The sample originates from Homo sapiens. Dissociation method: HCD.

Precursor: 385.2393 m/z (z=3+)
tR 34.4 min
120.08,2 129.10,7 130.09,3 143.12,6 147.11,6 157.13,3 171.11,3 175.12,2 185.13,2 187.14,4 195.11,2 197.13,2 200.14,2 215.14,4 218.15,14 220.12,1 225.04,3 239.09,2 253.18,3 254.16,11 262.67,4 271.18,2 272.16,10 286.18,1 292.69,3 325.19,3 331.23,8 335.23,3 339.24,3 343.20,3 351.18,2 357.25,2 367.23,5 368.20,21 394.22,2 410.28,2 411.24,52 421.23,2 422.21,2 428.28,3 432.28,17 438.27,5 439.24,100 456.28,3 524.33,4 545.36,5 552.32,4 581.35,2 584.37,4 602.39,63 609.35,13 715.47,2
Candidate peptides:
1) RPNAIGLTLAK | 0.99
Modifications: none
Calculated mass: 1152.6979 Da
Cleavages seen: 8 of 10
Protein match: tRNA (adenine(37)-N6)-methyltransferase (TRMO, Q9BU70)
Taxon: Homo sapiens
Precursor neutral mass: 1152.696 Da
Identified fragments:
147.11: y(1)
218.15: y(2)
331.23: y(3)
432.28: y(4)
545.36: y(5)
602.39: y(6)
715.47: y(7)
368.20: b(3)
439.24: b(4)
220.12: b(4)++
552.32: b(5)
609.35: b(6)
129.10: y(1)-H2O
130.09: y(1)-NH3
200.14: y(2)-H2O
584.37: y(6)-H2O
292.69: y(6)-H2O++
351.18: b(3)-NH3
421.23: b(4)-H2O
422.21: b(4)-NH3
411.24: a(4)
524.33: a(5)
581.35: a(6)
143.12: internal IG-CO
157.13: internal AI-CO
171.11: internal IG
185.13: internal AI
187.14: internal LT-CO
197.13: internal LT-H2O
215.14: internal LT
272.16: internal GLT
286.18: internal TLA